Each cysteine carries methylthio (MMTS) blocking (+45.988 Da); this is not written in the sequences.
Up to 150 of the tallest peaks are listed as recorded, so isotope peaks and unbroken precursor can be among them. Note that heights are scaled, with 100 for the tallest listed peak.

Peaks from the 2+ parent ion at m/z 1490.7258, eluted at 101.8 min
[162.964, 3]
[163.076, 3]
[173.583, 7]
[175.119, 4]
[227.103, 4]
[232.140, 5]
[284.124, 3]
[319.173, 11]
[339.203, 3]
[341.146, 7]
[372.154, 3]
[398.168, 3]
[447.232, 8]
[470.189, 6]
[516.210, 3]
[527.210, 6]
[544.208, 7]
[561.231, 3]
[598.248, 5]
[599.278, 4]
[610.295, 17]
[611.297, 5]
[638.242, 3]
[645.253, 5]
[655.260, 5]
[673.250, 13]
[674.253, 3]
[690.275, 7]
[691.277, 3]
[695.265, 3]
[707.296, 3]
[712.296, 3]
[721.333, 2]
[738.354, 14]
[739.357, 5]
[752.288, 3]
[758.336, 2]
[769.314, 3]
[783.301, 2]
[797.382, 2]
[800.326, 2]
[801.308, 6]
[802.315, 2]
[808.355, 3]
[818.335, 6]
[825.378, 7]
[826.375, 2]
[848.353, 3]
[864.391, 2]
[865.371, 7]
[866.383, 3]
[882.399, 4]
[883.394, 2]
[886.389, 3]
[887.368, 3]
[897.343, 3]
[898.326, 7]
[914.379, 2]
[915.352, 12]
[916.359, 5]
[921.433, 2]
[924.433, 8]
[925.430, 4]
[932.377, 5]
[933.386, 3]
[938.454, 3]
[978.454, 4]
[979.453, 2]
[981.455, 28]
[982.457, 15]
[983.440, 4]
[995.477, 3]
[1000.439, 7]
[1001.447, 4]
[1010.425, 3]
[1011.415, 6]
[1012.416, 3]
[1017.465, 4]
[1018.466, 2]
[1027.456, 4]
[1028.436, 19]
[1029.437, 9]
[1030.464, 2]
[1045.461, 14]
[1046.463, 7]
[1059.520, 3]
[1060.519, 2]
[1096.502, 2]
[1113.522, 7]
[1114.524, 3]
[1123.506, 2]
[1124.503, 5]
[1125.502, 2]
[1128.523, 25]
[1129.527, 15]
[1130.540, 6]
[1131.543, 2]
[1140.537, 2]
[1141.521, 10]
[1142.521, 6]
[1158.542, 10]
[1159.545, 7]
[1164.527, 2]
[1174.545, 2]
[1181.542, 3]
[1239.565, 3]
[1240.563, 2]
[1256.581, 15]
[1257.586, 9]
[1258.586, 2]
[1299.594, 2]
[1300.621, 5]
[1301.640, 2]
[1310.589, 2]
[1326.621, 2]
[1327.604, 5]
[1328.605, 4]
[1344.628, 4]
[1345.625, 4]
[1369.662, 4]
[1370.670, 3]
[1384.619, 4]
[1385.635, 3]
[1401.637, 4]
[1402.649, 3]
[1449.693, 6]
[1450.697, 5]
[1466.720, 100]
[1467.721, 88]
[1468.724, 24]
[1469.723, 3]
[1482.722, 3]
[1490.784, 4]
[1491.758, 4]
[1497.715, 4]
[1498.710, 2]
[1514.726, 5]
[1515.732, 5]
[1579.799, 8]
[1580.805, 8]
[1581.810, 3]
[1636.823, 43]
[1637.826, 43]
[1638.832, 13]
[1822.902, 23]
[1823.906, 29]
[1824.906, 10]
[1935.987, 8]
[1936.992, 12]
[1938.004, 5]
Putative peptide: YGPENEQNLLWGLPLQFGWQYQSGR 99%
Molecular formula: C138H194N36O39 | Calculated mass: 2979.4304 Da | Precursor mass error: +2.2 ppm | Intensity explained: 81% | Bond coverage: 20 of 24 | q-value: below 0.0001 | Precursor neutral mass: 2979.437 Da
Ion assignments:
* 1466.720 = y12
* 1467.721 = y12 isotope
* 1637.826 = y14 isotope
* 1636.823 = y14
* 1823.906 = y15 isotope
* 981.455 = y8
* 1128.523 = y9
* 1468.724 = y12 2nd isotope
* 1822.902 = y15
* 1028.436 = b9-NH3
* 610.295 = y5
* 1256.581 = y10
* 982.457 = y8 isotope
* 1129.527 = y9 isotope
* 1045.461 = b9
* 738.354 = y6
* 1638.832 = y14 2nd isotope
* 673.250 = b6-NH3
* 1936.992 = y16 isotope
* 915.352 = b8-NH3
* 319.173 = y3
* 1158.542 = b10
* 1824.906 = y15 2nd isotope
* 1141.521 = b10-NH3
* 1257.586 = y10 isotope
* 1029.437 = b9-NH3 isotope
* 447.232 = y4
* 1935.987 = y16
* 1579.799 = y13
* 1580.805 = y13 isotope
* 924.433 = y7
* 1159.545 = b10 isotope
* 690.275 = b6
* 341.146 = int(PEN)
* 1046.463 = b9 isotope
* 544.208 = b5-NH3
* 1142.521 = b10-NH3 isotope
* 801.308 = b7-NH3
* 1130.540 = y9 2nd isotope
* 818.335 = b7
* 1449.693 = y12-NH3
* 470.189 = int(PENE)
* 916.359 = b8-NH3 isotope
* 1514.726 = b13
* 1515.732 = b13 isotope
* 232.140 = y2
* 739.357 = y6 isotope
* 598.248 = int(PENEQ)
* 1327.604 = b11-NH3
* 1938.004 = y16 2nd isotope
* 611.297 = y5 isotope
* 932.377 = b8
* 1450.697 = y12-NH3 isotope
* 227.103 = int(PE)
* 1027.456 = b9-H2O
* 1384.619 = b12-NH3
* 1401.637 = b12
* 1017.465 = a9
* 1328.605 = b11-NH3 isotope
* 1344.628 = b11
* 175.119 = y1
* 925.430 = y7 isotope
* 1497.715 = b13-NH3
* 1345.625 = b11 isotope
* 1369.662 = y11
* 674.253 = b6-NH3 isotope
* 1402.649 = b12 isotope
* 1370.670 = y11 isotope
* 1469.723 = y12 3rd isotope
* 1239.565 = y10-NH3
* 561.231 = b5
* 1581.810 = y13 2nd isotope
* 398.168 = int(GPEN)
* 284.124 = int(GPE)
* 933.386 = b8 isotope
* 372.154 = int(NEQ)
* 691.277 = b6 isotope
* 339.203 = int(PLQ)
* 1140.537 = b10-H2O
* 1498.710 = b13-NH3 isotope
* 1240.563 = y10-NH3 isotope
* 1131.543 = y9 3rd isotope
* 721.333 = y6-NH3
* 802.315 = b7-NH3 isotope
* 1018.466 = a9 isotope
* 800.326 = b7-H2O
* 1326.621 = b11-H2O
* 1258.586 = y10 2nd isotope

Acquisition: The sample originates from Mus musculus. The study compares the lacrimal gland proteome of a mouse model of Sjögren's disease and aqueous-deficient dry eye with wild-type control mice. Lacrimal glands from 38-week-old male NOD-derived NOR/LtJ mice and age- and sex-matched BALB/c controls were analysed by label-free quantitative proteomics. Sample conditions: material: lacrimal gland; strain: NOR/LtJ (NOD-derived); health: Sjögren's disease model (dry eye); time: 38 weeks of age; extract: urea lysate, S-Trap tryptic digest. Peptides were produced with trypsin as the protease. The mass spectrometer used was Orbitrap Fusion ETD, with HCD as the fragmentation method.